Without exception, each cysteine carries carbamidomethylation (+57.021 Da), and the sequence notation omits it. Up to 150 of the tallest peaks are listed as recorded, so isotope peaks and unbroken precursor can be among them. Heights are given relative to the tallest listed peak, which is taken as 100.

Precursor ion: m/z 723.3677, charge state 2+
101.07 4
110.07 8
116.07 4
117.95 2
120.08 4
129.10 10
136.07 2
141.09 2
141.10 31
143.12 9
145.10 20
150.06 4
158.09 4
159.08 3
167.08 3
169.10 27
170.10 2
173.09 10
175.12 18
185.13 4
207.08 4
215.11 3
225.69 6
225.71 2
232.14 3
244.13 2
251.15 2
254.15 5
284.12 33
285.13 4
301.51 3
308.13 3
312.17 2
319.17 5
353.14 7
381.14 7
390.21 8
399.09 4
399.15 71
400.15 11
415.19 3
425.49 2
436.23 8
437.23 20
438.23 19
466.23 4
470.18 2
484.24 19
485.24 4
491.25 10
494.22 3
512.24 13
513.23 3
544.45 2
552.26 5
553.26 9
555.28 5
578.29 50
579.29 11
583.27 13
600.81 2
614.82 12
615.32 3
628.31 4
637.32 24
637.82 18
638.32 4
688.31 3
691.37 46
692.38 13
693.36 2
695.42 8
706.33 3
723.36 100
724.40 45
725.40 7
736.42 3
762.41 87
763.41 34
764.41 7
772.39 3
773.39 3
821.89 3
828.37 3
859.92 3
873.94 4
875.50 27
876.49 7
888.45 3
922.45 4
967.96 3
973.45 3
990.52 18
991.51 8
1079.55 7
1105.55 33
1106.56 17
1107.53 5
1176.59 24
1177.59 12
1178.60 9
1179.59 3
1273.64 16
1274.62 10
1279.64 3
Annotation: [(175.12, "y1+"), (232.14, "y2+"), (319.17, "y3+"), (390.21, "y4+"), (491.25, "y5+"), (578.29, "y6+"), (691.37, "y7+"), (762.41, "y8+"), (875.50, "y9+"), (990.52, "y10+"), (1105.55, "y11+"), (1176.59, "y12+"), (1273.64, "y13+"), (637.32, "y13++"), (173.09, "b2+"), (158.09, "y1-NH3+"), (215.11, "y2-NH3+"), (628.31, "y13-H2O++"), (145.10, "a2+"), (723.36, "precursor++"), (141.10, "AP-CO internal"), (159.08, "AS internal"), (169.10, "AP internal"), (185.13, "IA internal"), (284.12, "PAD internal"), (399.15, "PADD internal"), (512.24, "PADDI internal"), (583.27, "PADDIA internal"), (170.10, "AP internal M+1"), (285.13, "PAD internal M+1"), (400.15, "PADD internal M+1"), (579.29, "y6+ M+1"), (637.82, "y13++ M+1"), (638.32, "y13++ M+2"), (692.38, "y7+ M+1"), (763.41, "y8+ M+1"), (1106.56, "y11+ M+1"), (1177.59, "y12+ M+1"), (1178.60, "y12+ M+2"), (1179.59, "y12+ M+3")]
Match: TAPADDIALSTASGR - 0.99
Elemental formula: C59H100N18O24; Intensity explained: 69%; Backbone bonds with an ion: 13 of 14; Order taken from the database: T1-A2

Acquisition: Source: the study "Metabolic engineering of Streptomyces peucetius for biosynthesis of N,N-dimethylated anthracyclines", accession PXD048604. Organism of origin: Streptomyces peucetius subsp. caesius. Digestion of the proteins employed trypsin. Spectra were recorded on Q Exactive HF using HCD fragmentation.